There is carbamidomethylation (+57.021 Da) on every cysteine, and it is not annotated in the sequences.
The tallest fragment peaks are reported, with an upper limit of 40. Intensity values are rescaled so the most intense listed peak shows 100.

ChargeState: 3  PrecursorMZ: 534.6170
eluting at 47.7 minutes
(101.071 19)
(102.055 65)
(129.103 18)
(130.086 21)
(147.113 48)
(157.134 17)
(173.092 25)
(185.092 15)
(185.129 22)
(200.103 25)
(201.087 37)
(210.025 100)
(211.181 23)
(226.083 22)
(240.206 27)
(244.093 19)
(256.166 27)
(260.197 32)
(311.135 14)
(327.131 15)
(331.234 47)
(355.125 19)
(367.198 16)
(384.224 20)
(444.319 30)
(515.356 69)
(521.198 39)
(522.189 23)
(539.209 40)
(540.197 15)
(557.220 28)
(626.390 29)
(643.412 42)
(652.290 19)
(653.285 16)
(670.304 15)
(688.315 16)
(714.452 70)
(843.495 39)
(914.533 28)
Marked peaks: y1 +K = 147.113 | y2 +I = 260.197 | y3 +A = 331.234 | y4 +L = 444.319 | y5 +A = 515.356 | y6 +Q = 643.412 | y7 +A = 714.452 | y8 +E = 843.495 | y9 +A = 914.533 | b2 +EN = 244.093 | b6 = 688.315 | y1-H2O = 129.103 | y1-NH3 = 130.086 | y6-NH3 = 626.390 | b2-H2O = 226.083 | b3-H2O = 355.125 | b5-H2O = 557.220 | b6-H2O = 670.304 | a1 = 102.055 | internal LA-CO = 157.134 | internal AE-CO = 173.092 | internal LA = 185.129 | internal AQ = 200.103 | internal AE = 201.087 | internal ALA = 256.166 | internal AQAL = 384.224 | imm Q = 101.071
Candidate sequences:
1) ENETTLAEAQALAIK [confident, 99%]
Mods: none
Elemental formula: C68H116N18O26
Matched intensity: 70%
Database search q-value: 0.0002
Neutral mass: 1600.829 Da
Order taken from the database: E1-N2, E3-L6

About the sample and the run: The peptides come from proteins digested with trypsin. Instrument = Q Exactive; fragmentation = HCD.